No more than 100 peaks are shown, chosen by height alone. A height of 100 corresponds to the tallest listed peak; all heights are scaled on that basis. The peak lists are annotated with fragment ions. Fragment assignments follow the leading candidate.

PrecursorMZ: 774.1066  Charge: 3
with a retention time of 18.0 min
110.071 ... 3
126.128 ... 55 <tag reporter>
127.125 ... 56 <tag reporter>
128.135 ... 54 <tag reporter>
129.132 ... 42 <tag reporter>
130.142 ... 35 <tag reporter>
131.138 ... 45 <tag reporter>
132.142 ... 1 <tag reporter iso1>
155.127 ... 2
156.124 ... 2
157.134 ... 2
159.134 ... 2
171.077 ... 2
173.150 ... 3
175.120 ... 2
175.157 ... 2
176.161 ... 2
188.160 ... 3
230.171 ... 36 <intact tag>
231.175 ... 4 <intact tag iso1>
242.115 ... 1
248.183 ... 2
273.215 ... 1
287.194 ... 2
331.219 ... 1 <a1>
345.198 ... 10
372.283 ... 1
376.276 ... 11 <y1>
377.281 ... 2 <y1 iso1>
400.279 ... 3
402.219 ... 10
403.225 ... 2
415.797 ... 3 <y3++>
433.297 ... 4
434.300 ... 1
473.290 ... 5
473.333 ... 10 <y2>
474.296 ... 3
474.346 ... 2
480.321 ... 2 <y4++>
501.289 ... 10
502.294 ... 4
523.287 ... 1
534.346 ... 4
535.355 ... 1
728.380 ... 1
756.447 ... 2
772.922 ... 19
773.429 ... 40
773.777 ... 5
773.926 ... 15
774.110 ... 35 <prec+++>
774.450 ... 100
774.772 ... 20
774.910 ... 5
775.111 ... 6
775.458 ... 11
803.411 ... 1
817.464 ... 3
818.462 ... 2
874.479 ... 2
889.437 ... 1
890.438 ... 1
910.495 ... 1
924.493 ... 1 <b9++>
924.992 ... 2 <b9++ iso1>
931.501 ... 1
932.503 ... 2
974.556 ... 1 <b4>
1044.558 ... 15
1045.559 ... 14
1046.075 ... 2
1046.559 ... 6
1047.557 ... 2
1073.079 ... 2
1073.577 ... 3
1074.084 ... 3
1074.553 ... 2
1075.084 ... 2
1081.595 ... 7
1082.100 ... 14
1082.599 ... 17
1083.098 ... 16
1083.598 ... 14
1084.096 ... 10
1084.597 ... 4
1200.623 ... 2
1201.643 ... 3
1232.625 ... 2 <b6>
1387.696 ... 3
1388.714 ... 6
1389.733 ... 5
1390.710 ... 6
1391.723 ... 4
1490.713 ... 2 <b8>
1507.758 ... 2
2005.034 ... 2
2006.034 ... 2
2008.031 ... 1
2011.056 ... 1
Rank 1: [+229.1629]-EK[+229.1629]EEEEEEK[+229.1629]PK[+229.1629]
Chance of being right: 0.90
Also possible: none close
Mods: a TMT 6/10/11-plex tag on the N-terminus, a TMT 6/10/11-plex tag on K2, a TMT 6/10/11-plex tag on K9 and a TMT 6/10/11-plex tag on K11; Molecular formula: C90[13C]16H174N18[15N]4O34; Explained intensity: 45%; Backbone bonds with an ion: 6 of 10; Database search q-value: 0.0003; Source protein: Caldesmon (CALD1, Q05682); Position in protein: 189-199; Protein's organism: Homo sapiens

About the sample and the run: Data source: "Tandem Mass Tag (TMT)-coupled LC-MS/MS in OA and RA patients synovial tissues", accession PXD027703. The sample originates from Homo sapiens. Sample conditions: run type: fraction series; material: synovial tissue; mixed groups: rheumatoid arthritis pools and osteoarthritis pools; extract: high pH reversed-phase peptide fraction. Proteolysis was carried out with trypsin. Acquisition details: instrument Q Exactive, fragmentation HCD.